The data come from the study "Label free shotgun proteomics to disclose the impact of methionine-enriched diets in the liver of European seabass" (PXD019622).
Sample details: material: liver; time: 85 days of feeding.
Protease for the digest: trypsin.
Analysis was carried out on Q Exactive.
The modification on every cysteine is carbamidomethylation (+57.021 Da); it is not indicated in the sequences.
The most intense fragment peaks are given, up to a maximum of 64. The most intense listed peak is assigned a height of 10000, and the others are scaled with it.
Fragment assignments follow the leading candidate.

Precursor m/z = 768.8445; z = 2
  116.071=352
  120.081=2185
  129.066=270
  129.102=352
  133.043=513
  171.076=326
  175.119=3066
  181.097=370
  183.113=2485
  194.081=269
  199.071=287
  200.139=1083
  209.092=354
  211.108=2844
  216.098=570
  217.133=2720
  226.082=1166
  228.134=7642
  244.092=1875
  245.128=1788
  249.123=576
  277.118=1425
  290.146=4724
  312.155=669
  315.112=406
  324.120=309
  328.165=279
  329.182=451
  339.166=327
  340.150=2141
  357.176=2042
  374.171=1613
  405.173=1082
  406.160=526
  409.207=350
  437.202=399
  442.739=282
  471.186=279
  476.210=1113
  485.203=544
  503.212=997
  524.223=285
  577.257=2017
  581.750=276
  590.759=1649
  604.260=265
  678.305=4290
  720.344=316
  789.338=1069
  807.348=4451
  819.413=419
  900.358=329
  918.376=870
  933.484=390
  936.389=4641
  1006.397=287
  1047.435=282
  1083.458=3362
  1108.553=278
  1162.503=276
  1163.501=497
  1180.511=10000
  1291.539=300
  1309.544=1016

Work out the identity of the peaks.
120.081: imm. F
175.119: y1
200.139: a2
211.108: b2-NH3
216.098: internal NE-CO
217.133: internal PF-CO
226.082: internal NE-H2O
228.134: b2
244.092: internal NE
245.128: internal PF
249.123: internal FE-CO
277.118: internal FE
290.146: y2
329.182: a3
339.166: b3-H2O
340.150: b3-NH3
357.176: b3
374.171: internal EPF
405.173: y3
406.160: internal FEE
437.202: b4-NH3
476.210: y4
503.212: internal EPFE
577.257: y5
581.750: y10-H2O++
590.759: y10++
604.260: internal PFEET
678.305: y6
789.338: y7-H2O
807.348: y7
918.376: y8-H2O
936.389: y8
1083.458: y9
1162.503: y10-H2O
1180.511: y10
1291.539: y11-H2O
1309.544: y11

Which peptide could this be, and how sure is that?
LNEPFEETTADDR 0.99

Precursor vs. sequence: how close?
With a calculated m/z of 768.8443, the error comes to +0.3 ppm.